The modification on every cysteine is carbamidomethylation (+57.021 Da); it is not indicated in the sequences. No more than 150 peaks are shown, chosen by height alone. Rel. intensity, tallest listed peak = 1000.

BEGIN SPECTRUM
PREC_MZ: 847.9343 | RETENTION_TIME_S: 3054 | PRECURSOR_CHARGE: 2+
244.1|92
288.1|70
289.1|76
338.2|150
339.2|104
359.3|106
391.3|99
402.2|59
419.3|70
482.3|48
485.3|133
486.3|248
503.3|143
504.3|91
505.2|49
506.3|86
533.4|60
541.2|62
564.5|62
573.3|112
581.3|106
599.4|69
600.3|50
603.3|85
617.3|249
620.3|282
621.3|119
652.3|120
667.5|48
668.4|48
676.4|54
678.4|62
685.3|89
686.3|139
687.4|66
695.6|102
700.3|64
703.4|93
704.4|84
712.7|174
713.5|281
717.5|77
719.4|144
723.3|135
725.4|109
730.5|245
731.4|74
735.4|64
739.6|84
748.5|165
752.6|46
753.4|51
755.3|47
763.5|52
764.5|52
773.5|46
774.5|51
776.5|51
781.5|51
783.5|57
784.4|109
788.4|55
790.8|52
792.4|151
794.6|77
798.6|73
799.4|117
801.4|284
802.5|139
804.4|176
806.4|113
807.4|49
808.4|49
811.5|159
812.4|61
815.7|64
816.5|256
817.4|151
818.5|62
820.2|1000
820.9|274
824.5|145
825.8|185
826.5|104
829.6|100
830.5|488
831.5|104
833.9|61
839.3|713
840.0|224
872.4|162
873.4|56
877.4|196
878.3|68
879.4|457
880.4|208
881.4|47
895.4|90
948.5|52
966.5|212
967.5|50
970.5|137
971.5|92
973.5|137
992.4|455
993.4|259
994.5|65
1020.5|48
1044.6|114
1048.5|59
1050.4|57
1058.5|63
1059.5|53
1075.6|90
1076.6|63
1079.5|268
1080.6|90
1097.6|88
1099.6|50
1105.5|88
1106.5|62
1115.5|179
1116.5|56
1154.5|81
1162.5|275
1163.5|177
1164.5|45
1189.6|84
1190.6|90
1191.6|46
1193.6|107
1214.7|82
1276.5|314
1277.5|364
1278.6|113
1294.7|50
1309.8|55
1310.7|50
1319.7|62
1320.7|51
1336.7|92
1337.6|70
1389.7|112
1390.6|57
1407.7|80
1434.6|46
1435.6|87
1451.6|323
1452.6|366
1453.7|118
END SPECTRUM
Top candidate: FSAINGLLCVNFDPK, probability 99%
Monoisotopic mass: 1693.8498 Da | Matched intensity: 35% | Bond coverage: 11 of 14 | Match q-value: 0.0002 | Precursor neutral mass: 1693.854 Da | Order not shown by the fragments: F1-A3, P14-K15
Peak annotations:
244.1	y2 +PK
359.3	y3 +D
506.3	y4 +F
620.3	y5 +N
719.4	y6 +V
879.4	y7 +C
992.4	y8 +L
1105.5	y9 +L
1162.5	y10 +G
1276.5	y11 +N
1389.7	y12 +I
695.6	y12++
419.3	b4
533.4	b5 +N
703.4	b7 +GL
816.5	b8 +L
1075.6	b10 +CV
1189.6	b11 +N
1336.7	b12 +F
1451.6	b13 +D
288.1	b3-H2O
685.3	b7-H2O
686.3	b7-NH3
799.4	b8-NH3
1058.5	b10-NH3
1319.7	b12-NH3
1434.6	b13-NH3
391.3	a4
839.3	prec-H2O++
621.3	y5 iso1
687.4	b7-NH3 iso1
817.4	b8 iso1
880.4	y7 iso1
993.4	y8 iso1
1059.5	b10-NH3 iso1
1076.6	b10 iso1
1106.5	y9 iso1
1163.5	y10 iso1
1320.7	b12-NH3 iso1
1337.6	b12 iso1
1390.6	y12 iso1
1452.6	b13 iso1

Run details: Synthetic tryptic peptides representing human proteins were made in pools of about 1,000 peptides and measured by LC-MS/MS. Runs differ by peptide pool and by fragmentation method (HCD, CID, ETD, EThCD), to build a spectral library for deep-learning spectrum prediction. Experimental condition: run type: standard; material: synthetic tryptic peptide pool. Mass spectrometer Orbitrap Fusion ETD, fragmentation CID. Expect fragment mass errors of up to 0.5 m/z. Sample: chemically synthesised peptides.